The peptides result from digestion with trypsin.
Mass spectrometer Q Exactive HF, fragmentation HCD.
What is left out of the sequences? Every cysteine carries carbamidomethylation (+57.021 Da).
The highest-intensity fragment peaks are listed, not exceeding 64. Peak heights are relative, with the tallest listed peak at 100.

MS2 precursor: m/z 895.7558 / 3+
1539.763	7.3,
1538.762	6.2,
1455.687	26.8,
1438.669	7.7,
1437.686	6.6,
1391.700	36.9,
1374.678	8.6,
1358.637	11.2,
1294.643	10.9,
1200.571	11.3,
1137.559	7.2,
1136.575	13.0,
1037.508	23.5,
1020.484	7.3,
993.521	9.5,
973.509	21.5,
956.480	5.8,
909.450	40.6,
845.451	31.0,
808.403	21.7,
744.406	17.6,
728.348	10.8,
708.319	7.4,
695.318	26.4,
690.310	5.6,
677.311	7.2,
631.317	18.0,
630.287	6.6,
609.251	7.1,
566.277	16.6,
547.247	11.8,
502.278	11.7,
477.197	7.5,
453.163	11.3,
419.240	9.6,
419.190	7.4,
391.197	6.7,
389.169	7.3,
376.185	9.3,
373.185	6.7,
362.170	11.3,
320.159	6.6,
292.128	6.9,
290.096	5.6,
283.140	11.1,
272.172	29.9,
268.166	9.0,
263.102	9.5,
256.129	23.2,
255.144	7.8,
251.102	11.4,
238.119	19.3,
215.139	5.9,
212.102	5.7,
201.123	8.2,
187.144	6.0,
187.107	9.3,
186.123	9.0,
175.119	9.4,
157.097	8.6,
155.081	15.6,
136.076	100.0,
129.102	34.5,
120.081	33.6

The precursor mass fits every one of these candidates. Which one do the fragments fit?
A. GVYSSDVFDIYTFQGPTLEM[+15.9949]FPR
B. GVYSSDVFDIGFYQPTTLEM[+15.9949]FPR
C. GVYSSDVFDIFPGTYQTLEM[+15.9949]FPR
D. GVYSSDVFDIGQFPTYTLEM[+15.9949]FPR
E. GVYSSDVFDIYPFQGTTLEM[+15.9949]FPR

Option C.

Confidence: very strong, 99%
Peak identities: 175.119: y1+; 272.172: y2+; 419.240: y3+; 566.277: y4+; 695.318: y5+; 808.403: y6+; 909.450: y7+; 1037.508: y8+; 1200.571: y9+; 1358.637: y11+; 1455.687: y12+; 728.348: y12++; 157.097: b2+; 320.159: b3+; 609.251: b6+; 708.319: b7+; 255.144: y2-NH3+; 502.278: y4-CH4SO+; 631.317: y5-CH4SO+; 677.311: y5-H2O+; 744.406: y6-CH4SO+; 845.451: y7-CH4SO+; 973.509: y8-CH4SO+; 1020.484: y8-NH3+; 1136.575: y9-CH4SO+; 1294.643: y11-CH4SO+; 1391.700: y12-CH4SO+; 1437.686: y12-H2O+; 1438.669: y12-NH3+; 1538.762: y13-CH4SO+; 690.310: b7-H2O+; 129.102: a2+; 155.081: PG internal; 187.144: TL-CO internal; 215.139: TL internal; 238.119: PGT-H2O internal; 251.102: YS internal; 256.129: PGT internal; 263.102: FD internal; 290.096: SSD internal; 292.128: YQ internal; 362.170: DVF internal; 376.185: FDI internal; 389.169: SSDV internal; 419.190: PGTY internal; 453.163: YSSD internal; 477.197: DVFD internal; 547.247: PGTYQ internal; 120.081: immonium F; 136.076: immonium Y; 1539.763: y13-CH4SO+ iso1